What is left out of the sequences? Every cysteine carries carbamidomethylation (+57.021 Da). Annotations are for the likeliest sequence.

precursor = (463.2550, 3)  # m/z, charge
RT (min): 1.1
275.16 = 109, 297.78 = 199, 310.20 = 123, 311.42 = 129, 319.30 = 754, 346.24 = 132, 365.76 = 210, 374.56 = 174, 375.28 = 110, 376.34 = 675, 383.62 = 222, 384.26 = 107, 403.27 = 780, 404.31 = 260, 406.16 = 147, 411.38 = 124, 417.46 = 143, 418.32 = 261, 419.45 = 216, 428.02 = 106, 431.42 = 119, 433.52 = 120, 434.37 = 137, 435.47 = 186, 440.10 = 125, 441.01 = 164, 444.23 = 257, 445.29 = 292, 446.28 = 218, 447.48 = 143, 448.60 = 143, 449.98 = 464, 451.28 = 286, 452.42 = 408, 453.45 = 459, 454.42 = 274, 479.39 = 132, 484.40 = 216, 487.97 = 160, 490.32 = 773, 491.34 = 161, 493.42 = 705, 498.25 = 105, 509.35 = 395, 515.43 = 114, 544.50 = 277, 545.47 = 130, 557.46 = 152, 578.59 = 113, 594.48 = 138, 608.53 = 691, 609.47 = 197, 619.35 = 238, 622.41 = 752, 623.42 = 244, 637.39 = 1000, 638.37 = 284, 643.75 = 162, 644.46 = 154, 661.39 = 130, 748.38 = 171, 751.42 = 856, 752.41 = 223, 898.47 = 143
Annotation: 275.16 y3, 319.30 y7^2, 346.24 y4, 376.34 b7^2, 403.27 y5, 404.31 y5 isotope, 449.98 b8^2, 452.42 b4, 490.32 y6, 493.42 b9^2, 509.35 b5, 557.46 b11^2, 594.48 a6, 622.41 b6, 623.42 b6 isotope, 637.39 y7, 638.37 y7 isotope, 751.42 b7, 752.41 b7 isotope, 898.47 b8
Proposed sequence: LPQLGIEFSGAGAK
Match probability: 0.99
Elemental formula: C63H102N16O19; Theoretical neutral mass: 1386.7507 Da; Precursor error: -5.4 ppm; Backbone bonds with an ion: 8 of 13; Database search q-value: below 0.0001; Neutral mass: 1386.743 Da; Residues whose order the peaks leave open: L1-L4, G12-K14

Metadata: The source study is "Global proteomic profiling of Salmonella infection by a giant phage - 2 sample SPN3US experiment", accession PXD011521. Digestion protease: trypsin. Acquisition was done on LTQ Orbitrap Velos. Fragment tolerance: 0.5 m/z.